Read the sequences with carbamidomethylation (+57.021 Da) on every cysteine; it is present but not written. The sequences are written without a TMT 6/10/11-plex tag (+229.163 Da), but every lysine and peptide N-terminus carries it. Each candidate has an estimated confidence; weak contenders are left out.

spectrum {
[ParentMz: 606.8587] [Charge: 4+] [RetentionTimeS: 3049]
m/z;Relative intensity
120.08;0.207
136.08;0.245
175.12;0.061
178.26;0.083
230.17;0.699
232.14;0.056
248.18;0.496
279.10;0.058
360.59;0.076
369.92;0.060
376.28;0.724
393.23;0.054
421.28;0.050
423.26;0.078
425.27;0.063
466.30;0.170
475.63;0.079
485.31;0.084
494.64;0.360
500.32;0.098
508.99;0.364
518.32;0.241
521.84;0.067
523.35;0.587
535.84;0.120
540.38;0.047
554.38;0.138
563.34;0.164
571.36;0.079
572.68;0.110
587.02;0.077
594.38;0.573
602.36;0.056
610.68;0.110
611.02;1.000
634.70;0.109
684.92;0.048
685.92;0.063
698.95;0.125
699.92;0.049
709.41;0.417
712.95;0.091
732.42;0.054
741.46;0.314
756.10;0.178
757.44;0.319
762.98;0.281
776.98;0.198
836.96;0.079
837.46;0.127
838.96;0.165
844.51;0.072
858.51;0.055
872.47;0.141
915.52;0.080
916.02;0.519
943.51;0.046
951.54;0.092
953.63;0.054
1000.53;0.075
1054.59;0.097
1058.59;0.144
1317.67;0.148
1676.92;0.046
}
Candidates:
  YKKPGYGAYDAFK (99%)
Chemical formula: C105[13C]16H182N20[15N]4O27 | Calculated monoisotopic mass: 2423.4024 Da | Explained intensity: 64% | Backbone bonds with an ion: 10 of 12 | Source protein: Eukaryotic translation initiation factor 2 subunit 1 (Eif2s1, G3H1M4) | Position in protein: 142-154 | Organism: Cricetulus griseus | Measured neutral mass: 2423.406 Da
Peak annotations: 120.08 F immonium, 136.08 Y immonium, 230.17 cleaved tag, 279.10 internal-YD, 369.92 b3^3, 376.28 y1, 393.23 b1, 421.28 b5^3, 475.63 b6^3, 494.64 b7^3, 518.32 b8^3, 523.35 y2, 554.38 b3^2, 572.68 b9^3, 594.38 y3, 602.36 parent-H2O^4, 611.02 b10^3, 634.70 b11^3, 709.41 y4, 712.95 b6^2, 741.46 b7^2, 776.98 b8^2, 858.51 b9^2, 872.47 y5, 916.02 b10^2, 943.51 y6, 951.54 b11^2, 1000.53 y7, 1317.67 y10

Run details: The biological material was derived from Cricetulus griseus. RIPA lysis, DTT/iodoacetamide, SP3 cleanup, on-bead trypsin digestion, TMT10plex labelling, pooling, basic reversed-phase fractionation into 24 fractions; nanoLC C18 90 min gradient, Orbitrap Fusion Lumos, data-dependent top-15 HCD MS2. The digest was prepared with trypsin. Precursors were fragmented using HCD; instrument: Orbitrap Fusion Lumos.